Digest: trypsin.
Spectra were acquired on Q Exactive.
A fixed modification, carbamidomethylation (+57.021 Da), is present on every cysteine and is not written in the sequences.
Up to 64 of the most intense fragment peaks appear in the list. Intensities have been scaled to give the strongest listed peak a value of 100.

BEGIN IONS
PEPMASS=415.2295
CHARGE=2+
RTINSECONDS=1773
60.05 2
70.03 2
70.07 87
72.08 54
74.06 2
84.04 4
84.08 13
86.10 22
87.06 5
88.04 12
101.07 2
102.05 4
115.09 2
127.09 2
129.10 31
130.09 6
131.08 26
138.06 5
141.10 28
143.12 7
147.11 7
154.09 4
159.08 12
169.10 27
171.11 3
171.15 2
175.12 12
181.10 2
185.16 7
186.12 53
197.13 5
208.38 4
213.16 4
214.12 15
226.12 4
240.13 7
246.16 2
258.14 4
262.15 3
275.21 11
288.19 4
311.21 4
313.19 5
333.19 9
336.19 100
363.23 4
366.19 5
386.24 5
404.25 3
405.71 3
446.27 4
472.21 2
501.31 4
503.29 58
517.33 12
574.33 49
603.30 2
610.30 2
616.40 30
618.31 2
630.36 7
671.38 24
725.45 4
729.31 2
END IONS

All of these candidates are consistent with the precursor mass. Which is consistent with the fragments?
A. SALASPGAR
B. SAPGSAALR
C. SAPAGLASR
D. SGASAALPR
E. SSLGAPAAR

Which one? C, SAPAGLASR. b and y ions matched to peaks: 5 for A, 5 for B, 9 for C, 1 for D and 2 for E.

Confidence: 99%
Assigned peaks:
60.05 a(1)
70.07 P immonium
86.10 L/I immonium
131.08 a(2)
141.10 internal-AP-CO
143.12 internal-GL-CO
159.08 b(2)
169.10 internal-AP
171.11 internal-GL
175.12 y(1)
226.12 internal-PAG
240.13 internal-APA
262.15 y(2)
333.19 y(3)
336.19 y(7) 2+
446.27 y(4)
503.29 y(5)
574.33 y(6)
671.38 y(7)
Probable co-eluting peptide: NVVLEKK (2+, m/z 415.26): y(1) 147.11, b(2) 214.12, y(2) 275.21, b(3) 313.19, y(3) 404.25, y(4) 517.33, y(5) 616.40